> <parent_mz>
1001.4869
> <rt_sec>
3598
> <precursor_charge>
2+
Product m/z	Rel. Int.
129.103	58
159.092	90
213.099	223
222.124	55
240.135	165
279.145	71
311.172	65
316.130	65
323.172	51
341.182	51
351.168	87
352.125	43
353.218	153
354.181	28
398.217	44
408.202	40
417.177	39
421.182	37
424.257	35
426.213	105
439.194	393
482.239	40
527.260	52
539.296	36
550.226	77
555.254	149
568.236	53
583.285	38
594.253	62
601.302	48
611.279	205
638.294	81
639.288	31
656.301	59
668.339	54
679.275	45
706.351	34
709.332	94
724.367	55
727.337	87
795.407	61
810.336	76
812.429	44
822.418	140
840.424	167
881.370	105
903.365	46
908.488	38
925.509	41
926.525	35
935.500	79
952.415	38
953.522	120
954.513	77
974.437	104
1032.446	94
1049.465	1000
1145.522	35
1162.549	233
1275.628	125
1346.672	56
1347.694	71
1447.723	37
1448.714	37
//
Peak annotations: [(159.092, "imm. W"), (213.099, "y2"), (222.124, "b2-H2O"), (240.135, "b2"), (316.130, "WE internal"), (353.218, "LPAA internal"), (354.181, "PAAN internal"), (398.217, "a3"), (408.202, "b3-H2O"), (417.177, "WET internal"), (421.182, "y4-H2O"), (426.213, "b3"), (439.194, "y4"), (482.239, "PAANQ internal"), (527.260, "a4"), (550.226, "y5-H2O"), (555.254, "b4"), (568.236, "y5"), (611.279, "PAANQE internal"), (638.294, "b5-H2O"), (639.288, "b5-NH3"), (656.301, "b5"), (679.275, "y6-NH3"), (709.332, "b6-H2O"), (724.367, "y14^2+"), (727.337, "b6"), (810.336, "y7"), (812.429, "a7"), (822.418, "b7-H2O"), (840.424, "b7"), (881.370, "y8"), (925.509, "a8"), (926.525, "a8 M+1"), (935.500, "b8-H2O"), (952.415, "y9"), (953.522, "b8"), (954.513, "b8 M+1"), (1032.446, "y10-NH3"), (1049.465, "y10"), (1145.522, "y11-NH3"), (1162.549, "y11"), (1275.628, "y12"), (1346.672, "y13"), (1347.694, "y13 M+1"), (1447.723, "y14"), (1448.714, "y14 M+1")]
Assignment: [Gln->pyro-Glu]-QKWETALLPAANQEPEHG (99%)
Modified residues: cyclisation to pyroglutamate on the N-terminus
Monoisotopic mass: 2000.9592 Da
Precursor mass error: +0.0 ppm
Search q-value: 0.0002
Observed mass: 2000.959 Da

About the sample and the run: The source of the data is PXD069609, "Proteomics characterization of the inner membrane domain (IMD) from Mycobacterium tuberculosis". Species of origin: Mycobacterium tuberculosis TBR27. Recorded for this sample: material: inner membrane domain fraction; medium: Middlebrook 7H9 with OADC. Peptides were generated by digestion with trypsin. MS instrument: Q Exactive.